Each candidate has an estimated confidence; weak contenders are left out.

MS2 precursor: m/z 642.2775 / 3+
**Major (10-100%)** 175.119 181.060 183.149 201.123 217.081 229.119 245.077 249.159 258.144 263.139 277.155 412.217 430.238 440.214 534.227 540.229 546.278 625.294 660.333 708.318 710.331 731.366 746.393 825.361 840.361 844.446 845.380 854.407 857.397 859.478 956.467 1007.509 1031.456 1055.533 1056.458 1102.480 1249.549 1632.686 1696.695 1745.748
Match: DEGNIM(ox)FAWHPDDFSK
Confidence: 90%
Mods: oxidation on M6
Molecular formula: C86H117N21O28S
Theoretical neutral mass: 1923.8098 Da
Mass error: +0.5 ppm
Bond coverage: 6 of 15
Protein: Amine oxidase domain-containing protein (g.28406, A0A1B6GBZ3)
Location: 383-398
Order taken from the database: D1-E2, G3-M6, P11-K16
Fragment matches: 217.081 a2 | 245.077 b2 | 625.294 y10(2+) | 708.318 y6 | 845.380 y7 | 1031.456 y8 | 1102.480 y9 | 1249.549 y10

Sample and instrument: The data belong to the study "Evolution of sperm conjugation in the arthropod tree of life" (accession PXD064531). The sample: organism: Cuerna striata; material: spermatostyles (pooled from several males); extract: SDS-PAGE gel slice, in-gel tryptic digest; fraction: gel slice 2. Proteolysis was carried out with trypsin. Measurements were performed with Orbitrap Fusion Lumos as the instrument.